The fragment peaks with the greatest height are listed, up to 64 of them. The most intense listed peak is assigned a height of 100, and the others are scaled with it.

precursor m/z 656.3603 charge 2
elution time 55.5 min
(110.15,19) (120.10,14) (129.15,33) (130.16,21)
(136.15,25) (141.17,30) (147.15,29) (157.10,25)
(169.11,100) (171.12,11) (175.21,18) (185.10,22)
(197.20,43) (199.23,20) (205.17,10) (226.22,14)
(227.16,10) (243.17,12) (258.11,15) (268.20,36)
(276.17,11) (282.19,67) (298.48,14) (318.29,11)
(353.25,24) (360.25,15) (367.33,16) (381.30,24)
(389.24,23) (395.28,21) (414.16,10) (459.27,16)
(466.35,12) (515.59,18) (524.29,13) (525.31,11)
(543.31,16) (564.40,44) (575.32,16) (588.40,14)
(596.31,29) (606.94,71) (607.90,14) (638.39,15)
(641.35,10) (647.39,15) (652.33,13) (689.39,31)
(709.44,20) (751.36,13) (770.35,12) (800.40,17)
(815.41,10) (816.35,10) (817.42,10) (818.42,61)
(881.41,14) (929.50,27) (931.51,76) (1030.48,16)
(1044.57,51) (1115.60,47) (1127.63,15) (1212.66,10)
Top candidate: VPALIENGELEK
Confidence in the match: 99%
Next best: -
Modifications: none
Chemical formula: C58H98N14O20
Calculated monoisotopic mass: 1310.7082 Da
Precursor error: -1.6 ppm
Matched intensity: 50%
Cleavages seen: 10 of 11
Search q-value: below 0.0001
Measured neutral mass: 1310.706 Da
Order not shown by the fragments: G8-E9
Ions assigned: y1 (147.15), y2 (276.17), y3 (389.24), y5 (575.32), y6 (689.39), y7 (818.42), y8 (931.51), y9 (1044.57), y10 (1115.60), y11 (1212.66), y11^2+ (606.94), b2 (197.20), b3 (268.20), b4 (381.30), y1-H2O (129.15), y7-H2O (800.40), a2 (169.11), a4 (353.25), a7 (709.44), a5 or y8^2+ (466.35), precursor-H2O^2+ (647.39)

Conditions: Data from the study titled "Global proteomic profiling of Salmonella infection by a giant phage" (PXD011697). Sample details: organism: Salmonella enterica serovar Typhimurium; material: cells; medium: M9CA medium with glucose. Protease used: trypsin. The instrument was Orbitrap Fusion Lumos. The fragment scans are low resolution (about ±0.5 m/z).